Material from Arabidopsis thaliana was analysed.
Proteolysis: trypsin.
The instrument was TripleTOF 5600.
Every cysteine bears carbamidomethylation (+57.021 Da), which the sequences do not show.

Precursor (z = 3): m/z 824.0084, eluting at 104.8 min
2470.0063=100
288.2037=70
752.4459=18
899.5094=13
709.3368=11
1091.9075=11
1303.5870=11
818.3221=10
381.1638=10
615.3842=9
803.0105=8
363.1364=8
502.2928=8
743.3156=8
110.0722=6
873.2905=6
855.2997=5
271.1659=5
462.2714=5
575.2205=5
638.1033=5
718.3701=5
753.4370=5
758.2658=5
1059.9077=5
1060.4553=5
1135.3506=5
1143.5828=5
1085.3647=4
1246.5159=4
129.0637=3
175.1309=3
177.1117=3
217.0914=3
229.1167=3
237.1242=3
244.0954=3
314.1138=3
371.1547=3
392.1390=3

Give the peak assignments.
y2 = 288.2037 | y4 = 502.2928 | y5 = 615.3842 | y6 = 752.4459 | y7 = 899.5094 | y9 = 1143.5828 | y10 = 1303.5870 | b2 = 244.0954 | b3 = 381.1638 | b6 = 758.2658 | b7 = 873.2905 | b17^2+ = 1091.9075 | y2-NH3 = 271.1659 | b3-H2O = 363.1364 | b7-H2O = 855.2997 | b9-H2O^2+ = 575.2205 | precursor-NH3^3+ = 818.3221 | precursor = 2470.0063 | internal-DL = 229.1167 | internal-DEF = 392.1390 | H immonium = 110.0722 | y6 13C = 753.4370

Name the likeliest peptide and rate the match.
NEHM(ox)TEDM(ox)FCDEFHLVDLR
P(correct): 0.99

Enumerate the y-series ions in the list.
y2, y4, y5, y6, y7, y9 and y10.